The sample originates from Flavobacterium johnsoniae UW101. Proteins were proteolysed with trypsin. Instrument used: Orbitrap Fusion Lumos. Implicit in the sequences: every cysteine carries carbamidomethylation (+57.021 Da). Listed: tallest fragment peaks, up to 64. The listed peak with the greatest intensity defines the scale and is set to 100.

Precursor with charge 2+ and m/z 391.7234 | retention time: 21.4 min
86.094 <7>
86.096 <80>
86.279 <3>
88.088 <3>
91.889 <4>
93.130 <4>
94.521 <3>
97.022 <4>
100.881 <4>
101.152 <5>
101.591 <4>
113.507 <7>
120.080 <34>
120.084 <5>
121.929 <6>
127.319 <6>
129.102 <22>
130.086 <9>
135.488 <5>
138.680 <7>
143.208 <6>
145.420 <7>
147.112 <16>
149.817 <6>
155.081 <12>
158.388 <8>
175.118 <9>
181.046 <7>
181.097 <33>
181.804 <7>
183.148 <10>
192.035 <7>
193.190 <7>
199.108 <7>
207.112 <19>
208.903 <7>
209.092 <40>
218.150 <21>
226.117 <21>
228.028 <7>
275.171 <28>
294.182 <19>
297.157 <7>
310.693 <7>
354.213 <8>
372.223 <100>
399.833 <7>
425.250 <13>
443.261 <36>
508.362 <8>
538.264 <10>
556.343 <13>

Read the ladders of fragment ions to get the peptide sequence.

At charge 2+, a precursor m/z of 391.7234 gives a neutral mass of 781.432 Da.

y ladder, starting at 19.018 for water plus a proton, read from the C-terminus:
y1 147.112: +128.094 = K
y2 218.150: +71.038 = A
y3 275.171: +57.021 = G
y4 372.223: +97.052 = P
y5 443.261: +71.038 = A
y6 556.343: +113.082 = L/I
Between the last y ion and the whole peptide (MH+): 226.10 = maybe E + P; order not shown

Result: <gap 226.10>LAPGAK, incomplete where a mass is shown. Any L could be I.

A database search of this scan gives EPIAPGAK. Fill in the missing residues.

EP accounts for the 226.10 gap (calc. 226.095).
Calculated mass 781.433 Da; observed 781.432 Da.

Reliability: near certain, 99%
Peaks accounted for:
ion	m/z
y1 +K	147.112
y2 +A	218.150
y3 +G	275.171
y4 +P	372.223
y5 +A	443.261
y6 +I	556.343
y1-H2O	129.102
y1-NH3	130.086
y4-H2O	354.213
b2-H2O	209.092
a2	199.108
internal PG	155.081
internal APG	226.117
internal APGA	297.157
imm L/I	86.096